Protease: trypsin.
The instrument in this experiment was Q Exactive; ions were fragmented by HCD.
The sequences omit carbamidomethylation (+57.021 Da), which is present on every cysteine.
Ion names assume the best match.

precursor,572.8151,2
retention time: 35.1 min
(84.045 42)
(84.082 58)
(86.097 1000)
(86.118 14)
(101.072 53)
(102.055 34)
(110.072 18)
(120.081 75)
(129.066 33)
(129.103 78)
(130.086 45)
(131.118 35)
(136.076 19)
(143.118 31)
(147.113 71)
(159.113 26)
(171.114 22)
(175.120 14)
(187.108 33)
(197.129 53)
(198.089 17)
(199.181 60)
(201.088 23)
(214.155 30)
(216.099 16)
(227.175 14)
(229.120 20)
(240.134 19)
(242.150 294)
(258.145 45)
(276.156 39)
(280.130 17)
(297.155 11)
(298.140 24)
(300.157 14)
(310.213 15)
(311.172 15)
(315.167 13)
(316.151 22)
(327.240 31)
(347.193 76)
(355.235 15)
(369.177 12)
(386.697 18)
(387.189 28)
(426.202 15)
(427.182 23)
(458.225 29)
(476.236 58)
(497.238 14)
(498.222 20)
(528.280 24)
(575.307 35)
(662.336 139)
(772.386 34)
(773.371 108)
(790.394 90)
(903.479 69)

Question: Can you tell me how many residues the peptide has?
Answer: Peptide length = 11 residues.

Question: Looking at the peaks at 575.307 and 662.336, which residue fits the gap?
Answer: A gap of 87.029 fits serine (S), residue mass 87.032.

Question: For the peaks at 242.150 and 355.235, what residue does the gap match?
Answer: That is a gap of 113.085, so it matches leucine or isoleucine (L/I) (residue mass 113.084).

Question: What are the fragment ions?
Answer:
mz,ion
147.113,y1
276.156,y2
347.193,y3
476.236,y4
575.307,y5
662.336,y6
790.394,y7
903.479,y8
129.066,b2
242.150,b3
355.235,b4
129.103,y1-H2O
130.086,y1-NH3
258.145,y2-H2O
458.225,y4-H2O
772.386,y7-H2O
773.371,y7-NH3
386.697,y7-H2O++
387.189,y7-NH3++
101.072,a2
214.155,a3
327.240,a4
143.118,int GL-CO
159.113,int SV-CO
171.114,int GL
187.108,int SV
198.089,int QS-H2O
199.181,int LL-CO
201.088,int EA
216.099,int QS
227.175,int LL
229.120,int VE
297.155,int QSV-H2O
298.140,int SVE-H2O
300.157,int VEA
315.167,int QSV
316.151,int SVE
84.045,imm. E-H2O
84.082,imm. K-NH3
86.097,imm. L/I
102.055,imm. E

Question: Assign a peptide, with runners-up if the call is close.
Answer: AGLLQSVEAEK
Certainty: firm

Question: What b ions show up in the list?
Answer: b2, b3 and b4.

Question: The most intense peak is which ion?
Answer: m/z 86.097 = imm. L/I; the immonium ion of leucine or isoleucine.

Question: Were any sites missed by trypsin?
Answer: Zero.

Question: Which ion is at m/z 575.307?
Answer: What appears at m/z 575.307 is y5, namely the last 5 residues (VEAEK), charge 1+.